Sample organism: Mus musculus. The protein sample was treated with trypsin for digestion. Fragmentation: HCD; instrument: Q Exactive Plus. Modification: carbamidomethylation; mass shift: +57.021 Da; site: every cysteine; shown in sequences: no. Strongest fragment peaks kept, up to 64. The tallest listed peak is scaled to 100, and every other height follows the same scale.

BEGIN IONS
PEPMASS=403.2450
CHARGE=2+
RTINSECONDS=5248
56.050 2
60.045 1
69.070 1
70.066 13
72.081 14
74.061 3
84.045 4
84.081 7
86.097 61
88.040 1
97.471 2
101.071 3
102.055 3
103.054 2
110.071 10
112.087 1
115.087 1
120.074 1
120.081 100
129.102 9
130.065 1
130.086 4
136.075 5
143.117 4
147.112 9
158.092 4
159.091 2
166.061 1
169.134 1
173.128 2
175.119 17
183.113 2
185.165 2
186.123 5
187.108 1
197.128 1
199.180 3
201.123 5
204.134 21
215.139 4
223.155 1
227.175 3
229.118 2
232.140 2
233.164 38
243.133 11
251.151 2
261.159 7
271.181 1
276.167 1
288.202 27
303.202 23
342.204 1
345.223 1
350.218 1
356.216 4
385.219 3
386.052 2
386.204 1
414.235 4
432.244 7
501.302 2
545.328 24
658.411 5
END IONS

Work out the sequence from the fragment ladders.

For the precursor at m/z 403.2450 in charge state 2+, the neutral mass is 804.475 Da.

Starting from water plus a proton (19.018), the y series reads from the C-terminus:
y1 147.112: +128.094 = K
y2 204.134: +57.022 = G
y3 303.202: +99.068 = V
y4 432.244: +129.042 = E
y5 545.328: +113.084 = L/I
y6 658.411: +113.083 = L/I
Whole peptide (MH+) minus the last y ion: 147.07 = F

The matching peptide is FLLEVGK; 804.475 Da is its calculated mass. Note that the steps do not separate L from I.

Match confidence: high
Peak assignments:
mz,ion
72.081,immonium V
84.045,immonium E-H2O
84.081,immonium K-NH3
86.097,immonium L/I
102.055,immonium E
120.081,immonium F
129.102,y1-H2O
130.086,y1-NH3
147.112,y1
186.123,y2-H2O
187.108,y2-NH3
199.180,int(LL-CO)
201.123,int(EV-CO)
204.134,y2
215.139,int(LE-CO)
227.175,int(LL)
229.118,int(EV)
233.164,a2
243.133,int(LE)
261.159,b2
303.202,y3
342.204,int(LEV)
356.216,int(LLE)
414.235,y4-H2O
432.244,y4
545.328,y5
658.411,y6